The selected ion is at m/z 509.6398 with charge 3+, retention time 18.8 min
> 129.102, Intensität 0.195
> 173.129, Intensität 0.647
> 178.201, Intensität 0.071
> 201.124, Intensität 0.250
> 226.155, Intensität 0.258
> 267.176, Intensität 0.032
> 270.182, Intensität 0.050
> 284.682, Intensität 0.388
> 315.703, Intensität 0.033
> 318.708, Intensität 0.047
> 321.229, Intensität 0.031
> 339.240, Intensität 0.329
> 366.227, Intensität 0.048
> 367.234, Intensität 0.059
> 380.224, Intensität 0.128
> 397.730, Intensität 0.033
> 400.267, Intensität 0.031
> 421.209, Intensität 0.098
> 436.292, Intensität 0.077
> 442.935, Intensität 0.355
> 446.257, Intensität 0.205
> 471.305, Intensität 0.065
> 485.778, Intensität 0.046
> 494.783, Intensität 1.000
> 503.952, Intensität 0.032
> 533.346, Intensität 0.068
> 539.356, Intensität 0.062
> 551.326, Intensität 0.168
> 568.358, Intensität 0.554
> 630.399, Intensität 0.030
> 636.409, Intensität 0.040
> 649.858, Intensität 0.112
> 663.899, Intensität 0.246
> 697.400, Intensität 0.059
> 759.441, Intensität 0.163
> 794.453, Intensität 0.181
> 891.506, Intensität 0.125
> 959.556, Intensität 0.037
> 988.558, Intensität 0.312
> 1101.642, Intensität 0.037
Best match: TVPKIPPPEPAKPR, 99%
Modifications: none; Chemical formula: C71H119N19O18; Precursor error: -0.3 ppm; Explained intensity: 87%; Bonds covered: 9 of 13; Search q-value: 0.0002; Protein: SHSP domain-containing protein (LOC112274557, A9RTI7); Position in protein: 125-138; Organism: Physcomitrium patens; Residues the ladder does not order: T1-V2, P3-K4, K12-R14
Fragment annotation: 494.783 = y9 2+ | 173.129 = a2 | 568.358 = y5 | 284.682 = y5 2+ | 442.935 = y12 3+ | 339.240 = internal PKI | 988.558 = y9 | 226.155 = internal PK | 201.124 = b2 | 663.899 = y12 2+ | 446.257 = y8 2+ | 794.453 = y7 | 551.326 = y10 2+ | 891.506 = y8 | 421.209 = internal PPPE | 436.292 = internal PKIP | 533.346 = internal PKIPP | 471.305 = y4 | 539.356 = b5 | 367.234 = b7 2+ | 697.400 = y6 | 270.182 = b5 2+ | 318.708 = b6 2+ | 485.778 = y9-H2O 2+ | 636.409 = b6 | 1101.642 = y10 | 959.556 = b9 | 397.730 = y7 2+ | 400.267 = y3 | 630.399 = internal PKIPPP

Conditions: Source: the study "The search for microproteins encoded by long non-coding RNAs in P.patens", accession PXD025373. Sample origin: Physcomitrium patens. Recorded for this sample: material: gametophore; extract: endogenous peptides. The analysis was done without digesting the sample with a protease. Which instrument and fragmentation? Q Exactive HF and HCD.